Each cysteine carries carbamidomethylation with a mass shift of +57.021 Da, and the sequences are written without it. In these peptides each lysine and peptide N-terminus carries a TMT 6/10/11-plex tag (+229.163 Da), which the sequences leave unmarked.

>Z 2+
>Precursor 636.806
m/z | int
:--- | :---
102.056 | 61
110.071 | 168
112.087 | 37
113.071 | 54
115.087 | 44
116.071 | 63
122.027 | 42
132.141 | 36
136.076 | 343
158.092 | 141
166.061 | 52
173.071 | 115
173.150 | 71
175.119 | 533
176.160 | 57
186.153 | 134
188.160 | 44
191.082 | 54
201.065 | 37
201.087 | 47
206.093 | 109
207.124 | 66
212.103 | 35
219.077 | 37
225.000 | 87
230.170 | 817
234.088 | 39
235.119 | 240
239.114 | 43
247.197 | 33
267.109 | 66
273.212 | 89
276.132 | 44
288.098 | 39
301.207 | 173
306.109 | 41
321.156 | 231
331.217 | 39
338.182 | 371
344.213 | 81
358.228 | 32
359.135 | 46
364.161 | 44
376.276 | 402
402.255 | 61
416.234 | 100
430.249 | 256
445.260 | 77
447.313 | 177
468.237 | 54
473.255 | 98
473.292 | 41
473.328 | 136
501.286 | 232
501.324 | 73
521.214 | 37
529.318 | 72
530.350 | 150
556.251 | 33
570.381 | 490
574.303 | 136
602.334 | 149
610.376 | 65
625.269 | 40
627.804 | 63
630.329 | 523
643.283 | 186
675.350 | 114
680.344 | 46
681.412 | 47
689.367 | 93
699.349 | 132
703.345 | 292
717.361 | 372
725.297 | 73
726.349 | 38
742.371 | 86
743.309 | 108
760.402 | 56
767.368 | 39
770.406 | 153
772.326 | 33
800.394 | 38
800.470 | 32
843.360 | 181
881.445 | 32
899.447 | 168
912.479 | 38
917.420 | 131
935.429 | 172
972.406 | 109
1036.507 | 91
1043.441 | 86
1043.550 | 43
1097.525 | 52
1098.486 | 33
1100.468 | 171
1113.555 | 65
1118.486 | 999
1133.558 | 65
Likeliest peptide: AEAESW(+31.99)YR
Certainty: probable, 90%
Mods: dioxidation on W6 | Elemental formula: C53[13C]4H82N13[15N]O19 | Share of listed intensity explained: 44% | Bonds covered: 7 of 7 | Residues the ladder does not order: none
Fragment annotation:
102.056 imm E
112.087 imm R-NH3
136.076 imm Y
158.092 y1-NH3
175.119 y1
230.170 whole tag
273.212 a1
301.207 b1
321.156 y2-NH3
338.182 y2
402.255 a2
430.249 b2
473.292 a3
501.286 b3
556.251 y3
602.334 a4
625.269 y4-H2O
627.804 prec-H2O++
630.329 b4
643.283 y4
689.367 a5
699.349 b5-H2O
717.361 b5
772.326 y5
843.360 y6
917.420 b6-H2O
935.429 b6
972.406 y7
1098.486 b7

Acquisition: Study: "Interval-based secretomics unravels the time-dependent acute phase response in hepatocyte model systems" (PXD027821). The sample is from Homo sapiens. Secretomes dried, processed by SP3, digested with trypsin/LysC, TMT-labelled, pooled, high-pH reversed-phase fractionated into 8 fractions; nanoLC C18 50 cm, DDA on Q Exactive Plus or Orbitrap Fusion Lumos. Conditions of this sample: material: secretome (cell culture supernatant). The sample was digested using trypsin.